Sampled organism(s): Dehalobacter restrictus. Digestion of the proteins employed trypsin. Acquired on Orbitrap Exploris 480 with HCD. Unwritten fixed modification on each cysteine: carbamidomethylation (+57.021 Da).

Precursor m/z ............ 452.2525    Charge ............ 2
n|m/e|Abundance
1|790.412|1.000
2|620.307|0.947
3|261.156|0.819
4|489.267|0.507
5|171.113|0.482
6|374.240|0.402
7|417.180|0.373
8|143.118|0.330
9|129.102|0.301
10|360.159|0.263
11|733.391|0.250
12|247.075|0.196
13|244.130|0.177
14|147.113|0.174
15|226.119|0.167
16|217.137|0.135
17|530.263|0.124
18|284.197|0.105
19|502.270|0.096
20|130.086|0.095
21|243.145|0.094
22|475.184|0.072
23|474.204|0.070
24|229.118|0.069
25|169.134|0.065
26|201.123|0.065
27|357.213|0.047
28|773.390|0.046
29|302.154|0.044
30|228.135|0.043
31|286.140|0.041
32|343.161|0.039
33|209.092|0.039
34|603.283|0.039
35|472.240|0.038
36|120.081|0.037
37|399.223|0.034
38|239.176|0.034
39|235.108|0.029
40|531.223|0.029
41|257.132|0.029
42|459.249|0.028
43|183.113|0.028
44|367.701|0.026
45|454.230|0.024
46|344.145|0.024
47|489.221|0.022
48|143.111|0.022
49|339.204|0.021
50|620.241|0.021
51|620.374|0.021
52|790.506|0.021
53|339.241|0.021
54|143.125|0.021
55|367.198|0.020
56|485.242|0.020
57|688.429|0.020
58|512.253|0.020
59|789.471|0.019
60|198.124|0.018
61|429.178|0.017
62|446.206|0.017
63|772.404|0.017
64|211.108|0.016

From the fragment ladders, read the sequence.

Precursor at m/z 452.2525 and 2+, hence neutral mass 902.490 Da.

y ladder, read from the C-terminal end, beginning with water plus a proton (19.018):
y1 147.113: +128.095 = K
y2 261.156: +114.043 = N
y3 374.240: +113.084 = L/I
y4 489.267: +115.027 = D
y5 620.307: +131.040 = M
y6 733.391: +113.084 = L/I
y7 790.412: +57.021 = G
Last y ion to MH+: 113.09 = L/I

b ladder, starting at 1.007 for a proton, read from the N-terminus:
b2 171.113: +170.106 = tentatively A + V, or G + L/I, order unknown
b3 284.197: +113.084 = L/I
b5 530.263: +246.066 = tentatively D + M, order unknown
From the last b ion up to MH+ less water: 355.22 = an open gap

The matched sequence, LGIMDINK, has a theoretical mass of 902.490 Da. The ladders do not distinguish L from I.

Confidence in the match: 99%
Explained peaks: {"790.41": "y7", "620.31": "y5", "261.16": "y2", "489.27": "y4", "171.11": "b2", "374.24": "y3", "417.18": "internal GIMD", "143.12": "a2", "129.10": "y1-H2O", "360.16": "internal IMD", "733.39": "y6", "247.08": "internal MD", "244.13": "y2-NH3", "147.11": "y1", "530.26": "b5", "284.20": "b3", "502.27": "a5", "130.09": "y1-NH3", "243.15": "y2-H2O", "474.20": "internal MDIN", "229.12": "internal DI", "201.12": "internal DI-CO", "357.21": "y3-NH3", "773.39": "y7-NH3", "302.15": "internal GIM", "228.14": "internal IN", "343.16": "internal DIN", "603.28": "y5-NH3", "472.24": "y4-NH3", "367.20": "y6++", "512.25": "b5-H2O", "772.40": "y7-H2O"}